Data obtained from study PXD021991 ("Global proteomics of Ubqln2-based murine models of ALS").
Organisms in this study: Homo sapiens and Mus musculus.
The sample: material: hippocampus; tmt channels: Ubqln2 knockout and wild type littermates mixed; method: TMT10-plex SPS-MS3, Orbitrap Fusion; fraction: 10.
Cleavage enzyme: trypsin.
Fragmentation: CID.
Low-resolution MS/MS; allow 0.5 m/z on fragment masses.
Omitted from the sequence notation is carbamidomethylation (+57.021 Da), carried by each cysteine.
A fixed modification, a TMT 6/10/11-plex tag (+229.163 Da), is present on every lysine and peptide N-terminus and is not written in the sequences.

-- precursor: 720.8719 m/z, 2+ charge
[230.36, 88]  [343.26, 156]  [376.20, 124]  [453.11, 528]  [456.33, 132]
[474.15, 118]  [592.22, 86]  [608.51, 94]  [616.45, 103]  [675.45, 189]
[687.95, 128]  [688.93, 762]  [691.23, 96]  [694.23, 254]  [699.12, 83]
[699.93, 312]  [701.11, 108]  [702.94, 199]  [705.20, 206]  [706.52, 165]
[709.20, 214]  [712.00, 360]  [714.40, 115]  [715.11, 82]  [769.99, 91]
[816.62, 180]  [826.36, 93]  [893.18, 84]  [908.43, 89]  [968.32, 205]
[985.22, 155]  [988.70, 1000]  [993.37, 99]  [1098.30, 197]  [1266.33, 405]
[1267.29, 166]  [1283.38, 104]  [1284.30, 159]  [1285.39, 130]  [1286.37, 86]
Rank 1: LLCSIGDYDR
Reliability: secure, 99%
Other possibilities: none close
PTMs: only the fixed ones | Molecular formula: C59[13C]4H102N15[15N]O20S | Calculated monoisotopic mass: 1439.7282 Da | Intensity explained: 48% | Bonds covered: 6 of 9 | Source protein: Superkiller complex protein 3 (Skic3, F8VPK0) | Species: Mus musculus | Precursor neutral mass: 1439.729 Da
Peak identities: 343.26 b1, 453.11 y3, 456.33 b2, 616.45 b3, 675.45 a4, 712.00 precursor-H2O^2+, 816.62 b5, 968.32 y8-NH3, 985.22 y8, 988.70 b7, 1098.30 y9, 1266.33 b9, 1267.29 b9 isotope